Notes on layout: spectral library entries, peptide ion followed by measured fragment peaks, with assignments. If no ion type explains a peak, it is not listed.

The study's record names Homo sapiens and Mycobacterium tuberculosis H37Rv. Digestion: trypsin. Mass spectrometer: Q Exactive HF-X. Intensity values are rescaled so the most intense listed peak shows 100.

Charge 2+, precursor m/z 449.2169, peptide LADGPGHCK
110.072 18 imm(H)
129.103 48 y1-H2O
130.086 11 y1-NH3
147.113 21 y1
157.134 100 a2
185.128 54 b2
250.123 11 y2
299.642 18 y6^2
300.156 13 b3
387.182 16 y3
541.257 25 y5
598.277 95 y6
713.305 93 y7
766.331 18 y8-H2O
784.343 56 y8
Reliability: 0.99